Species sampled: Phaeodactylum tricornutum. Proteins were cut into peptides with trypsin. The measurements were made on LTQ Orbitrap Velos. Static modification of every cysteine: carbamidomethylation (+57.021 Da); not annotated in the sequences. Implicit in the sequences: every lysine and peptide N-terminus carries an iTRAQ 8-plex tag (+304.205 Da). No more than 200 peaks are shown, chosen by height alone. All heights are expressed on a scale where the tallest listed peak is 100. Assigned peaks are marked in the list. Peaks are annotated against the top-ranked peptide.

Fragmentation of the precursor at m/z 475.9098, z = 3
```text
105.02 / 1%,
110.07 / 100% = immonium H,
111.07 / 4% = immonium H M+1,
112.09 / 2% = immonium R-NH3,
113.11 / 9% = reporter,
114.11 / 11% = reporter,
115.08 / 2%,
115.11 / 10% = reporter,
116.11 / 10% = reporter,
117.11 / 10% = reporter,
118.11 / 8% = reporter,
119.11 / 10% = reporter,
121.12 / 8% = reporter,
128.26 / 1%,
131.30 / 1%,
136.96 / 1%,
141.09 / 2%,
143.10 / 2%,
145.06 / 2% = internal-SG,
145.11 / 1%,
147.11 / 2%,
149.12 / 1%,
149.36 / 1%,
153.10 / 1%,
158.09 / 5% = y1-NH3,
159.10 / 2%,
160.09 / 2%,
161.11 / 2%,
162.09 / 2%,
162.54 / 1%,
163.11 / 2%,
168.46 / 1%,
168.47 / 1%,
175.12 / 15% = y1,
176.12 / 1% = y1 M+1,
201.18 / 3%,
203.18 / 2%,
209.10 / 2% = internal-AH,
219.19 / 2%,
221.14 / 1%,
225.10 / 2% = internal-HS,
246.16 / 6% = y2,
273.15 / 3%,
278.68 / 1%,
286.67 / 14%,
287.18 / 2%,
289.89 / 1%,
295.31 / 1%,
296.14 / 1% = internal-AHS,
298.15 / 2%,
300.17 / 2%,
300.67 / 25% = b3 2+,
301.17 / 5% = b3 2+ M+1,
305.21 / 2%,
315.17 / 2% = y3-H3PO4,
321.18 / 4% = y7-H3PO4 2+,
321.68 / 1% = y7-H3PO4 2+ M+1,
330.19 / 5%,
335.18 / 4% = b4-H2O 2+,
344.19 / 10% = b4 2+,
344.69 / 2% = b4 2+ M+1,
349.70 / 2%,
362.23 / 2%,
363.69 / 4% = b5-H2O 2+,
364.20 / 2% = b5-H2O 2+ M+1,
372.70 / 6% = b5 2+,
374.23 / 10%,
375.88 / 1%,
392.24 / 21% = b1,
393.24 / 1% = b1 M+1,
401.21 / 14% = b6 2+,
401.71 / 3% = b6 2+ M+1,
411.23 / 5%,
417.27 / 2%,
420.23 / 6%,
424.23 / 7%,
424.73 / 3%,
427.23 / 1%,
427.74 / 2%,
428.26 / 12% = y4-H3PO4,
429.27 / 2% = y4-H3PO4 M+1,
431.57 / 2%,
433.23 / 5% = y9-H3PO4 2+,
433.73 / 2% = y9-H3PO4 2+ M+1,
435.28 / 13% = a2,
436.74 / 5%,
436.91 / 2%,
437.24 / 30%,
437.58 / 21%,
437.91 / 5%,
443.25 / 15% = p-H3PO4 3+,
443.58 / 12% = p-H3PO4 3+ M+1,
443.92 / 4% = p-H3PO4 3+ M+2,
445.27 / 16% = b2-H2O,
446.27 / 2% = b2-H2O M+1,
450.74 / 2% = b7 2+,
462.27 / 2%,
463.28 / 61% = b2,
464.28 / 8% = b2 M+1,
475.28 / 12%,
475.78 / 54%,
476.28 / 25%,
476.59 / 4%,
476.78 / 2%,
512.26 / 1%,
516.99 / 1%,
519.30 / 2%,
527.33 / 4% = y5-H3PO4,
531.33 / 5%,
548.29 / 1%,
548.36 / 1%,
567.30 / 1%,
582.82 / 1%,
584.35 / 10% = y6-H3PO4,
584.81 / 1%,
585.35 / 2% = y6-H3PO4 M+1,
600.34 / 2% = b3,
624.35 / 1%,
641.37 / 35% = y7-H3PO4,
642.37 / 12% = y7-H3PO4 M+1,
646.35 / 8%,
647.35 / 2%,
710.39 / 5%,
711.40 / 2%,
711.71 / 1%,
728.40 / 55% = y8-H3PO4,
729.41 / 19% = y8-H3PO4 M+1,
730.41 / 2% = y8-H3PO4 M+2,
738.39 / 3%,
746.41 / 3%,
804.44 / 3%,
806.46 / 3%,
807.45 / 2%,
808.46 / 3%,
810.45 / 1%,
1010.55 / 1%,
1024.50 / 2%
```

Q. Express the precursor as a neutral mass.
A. Computed: 1424.708 Da. Method: (m/z − 1.00728) × 3.

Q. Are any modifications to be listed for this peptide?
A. Yes, it carries phosphorylation on S9.

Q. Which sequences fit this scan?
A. SAHSGGVLS(ph)AR
Confidence: very strong
Other contenders: none in contention

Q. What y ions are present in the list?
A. y1 and y2.

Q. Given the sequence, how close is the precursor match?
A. The theoretical m/z is 475.9099, which gives an error of -0.3 ppm.